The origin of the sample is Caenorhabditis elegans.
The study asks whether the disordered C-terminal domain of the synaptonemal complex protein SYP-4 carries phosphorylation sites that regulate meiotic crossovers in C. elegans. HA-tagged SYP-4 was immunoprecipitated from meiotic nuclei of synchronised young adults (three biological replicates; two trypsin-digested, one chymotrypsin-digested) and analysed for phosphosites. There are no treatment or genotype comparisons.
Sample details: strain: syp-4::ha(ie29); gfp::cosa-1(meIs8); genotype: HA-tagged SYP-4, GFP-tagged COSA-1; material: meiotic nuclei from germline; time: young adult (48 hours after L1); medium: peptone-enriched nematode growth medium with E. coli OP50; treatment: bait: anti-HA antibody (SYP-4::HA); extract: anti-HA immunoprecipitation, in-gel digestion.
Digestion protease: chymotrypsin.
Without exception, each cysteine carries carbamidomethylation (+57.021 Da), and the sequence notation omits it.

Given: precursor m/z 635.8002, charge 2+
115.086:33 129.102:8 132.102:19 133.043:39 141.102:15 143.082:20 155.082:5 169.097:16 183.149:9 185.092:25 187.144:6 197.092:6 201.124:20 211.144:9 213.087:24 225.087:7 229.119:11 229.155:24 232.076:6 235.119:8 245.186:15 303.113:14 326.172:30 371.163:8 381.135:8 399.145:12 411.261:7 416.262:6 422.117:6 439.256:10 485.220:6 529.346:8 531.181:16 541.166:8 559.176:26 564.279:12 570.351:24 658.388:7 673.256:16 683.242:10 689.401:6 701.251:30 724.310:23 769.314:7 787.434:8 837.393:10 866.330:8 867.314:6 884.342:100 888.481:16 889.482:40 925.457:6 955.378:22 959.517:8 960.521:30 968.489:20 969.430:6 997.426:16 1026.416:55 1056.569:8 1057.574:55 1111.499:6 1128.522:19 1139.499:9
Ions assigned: 132.10 -> y1, 245.19 -> y2, 570.35 -> y5, 968.49 -> y8, 1128.52 -> y9, 143.08 -> b2, 303.11 -> b3, 701.25 -> b6, 1026.42 -> b9, 1139.50 -> b10, 689.40 -> y6-H2O, 683.24 -> b6-H2O, 115.09 -> a2, 673.26 -> a6, 1111.50 -> a10, 326.17 -> int(PLD), 381.14 -> int(CTH-H2O), 399.15 -> int(CTH), 422.12 -> int(CCT), 439.26 -> int(PLDL), 559.18 -> int(CCTH), 133.04 -> imm(C(cam))
Match: AACCTHPLDLL
Match confidence: 99%
Mods: only the fixed ones | Calculated monoisotopic mass: 1269.5846 Da | Matched intensity: 40% | Protein match: Mitochondrial dicarboxylate carrier (slc-25a10, G5EE96) | Protein positions: 22-32 | Species: Caenorhabditis elegans | Cleavage: one end was not made by the enzyme | Order not shown by the fragments: C4-H6, P7-D9